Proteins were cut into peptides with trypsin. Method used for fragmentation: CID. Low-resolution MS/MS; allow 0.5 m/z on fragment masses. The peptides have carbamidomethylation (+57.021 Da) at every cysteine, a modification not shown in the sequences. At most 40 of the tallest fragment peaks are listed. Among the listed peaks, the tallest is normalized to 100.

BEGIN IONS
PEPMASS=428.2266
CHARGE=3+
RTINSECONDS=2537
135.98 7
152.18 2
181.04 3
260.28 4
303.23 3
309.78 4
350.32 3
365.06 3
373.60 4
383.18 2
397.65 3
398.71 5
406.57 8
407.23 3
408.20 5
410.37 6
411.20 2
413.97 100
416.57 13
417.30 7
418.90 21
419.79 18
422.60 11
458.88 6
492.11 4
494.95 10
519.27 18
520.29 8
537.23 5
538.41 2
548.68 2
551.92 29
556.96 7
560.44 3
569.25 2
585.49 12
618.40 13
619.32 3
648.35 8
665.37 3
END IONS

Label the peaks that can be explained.
- 303.23: y2 +RK
- 519.27: y4 +SE
- 618.40: y5 +V
- 309.78: y5²⁺
- 458.88: y8²⁺ +GLQ
- 551.92: y9²⁺ +W
- 181.04: b1 +[Carbamyl]-H
- 537.23: b4 +WGL
- 665.37: b5 +Q
- 422.60: p-H2O³⁺
- 520.29: y4 iso1
- 538.41: b4 iso1
- 619.32: y5 iso1

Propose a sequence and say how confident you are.
[Carbamyl]-HWGLQVSERK
Match probability: 90%

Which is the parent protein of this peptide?
Branched-chain-amino-acid aminotransferase 2 (ilvK, P39576), residues 271 to 280.

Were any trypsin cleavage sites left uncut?
It contains 1, located after R9.